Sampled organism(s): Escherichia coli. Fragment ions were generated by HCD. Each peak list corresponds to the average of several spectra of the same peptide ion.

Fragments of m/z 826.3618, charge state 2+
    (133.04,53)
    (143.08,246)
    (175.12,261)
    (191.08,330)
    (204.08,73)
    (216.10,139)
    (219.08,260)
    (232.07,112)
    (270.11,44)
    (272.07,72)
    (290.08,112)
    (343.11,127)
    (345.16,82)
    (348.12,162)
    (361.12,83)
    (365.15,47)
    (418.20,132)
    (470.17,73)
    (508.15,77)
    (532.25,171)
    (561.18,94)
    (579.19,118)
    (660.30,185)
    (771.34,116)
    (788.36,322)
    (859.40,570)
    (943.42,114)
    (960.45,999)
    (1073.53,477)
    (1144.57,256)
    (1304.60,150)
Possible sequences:
#1 SMEC[Carbamidomethyl]ALTAQQNGADR - 99%
Mods: carbamidomethylation on C4; Calculated mass: 1650.7090 Da; Explained intensity: 91%; From protein: PF03932 family protein CutC (cutC, P67826); Species: Escherichia coli; Stretches of unproven order: S1-M2, G12-D14
What each peak is:
C(cam) immonium	133.04
y1	175.12
a2	191.08
int(C[Carbamidomethyl]A-CO)	204.08
b2	219.08
int(C[Carbamidomethyl]A)	232.07
int(EC[Carbamidomethyl]-H2O)	272.07
int(EC[Carbamidomethyl])	290.08
int(EC[Carbamidomethyl]A-H2O)	343.11
int(C[Carbamidomethyl]AL)	345.16
b3	348.12
int(EC[Carbamidomethyl]A)	361.12
y4	418.20
b4	508.15
y5	532.25
b5-H2O	561.18
b5	579.19
y6	660.30
y7-NH3	771.34
y7	788.36
y8	859.40
y9-NH3	943.42
y9	960.45
y10	1073.53
y11	1144.57
y12	1304.60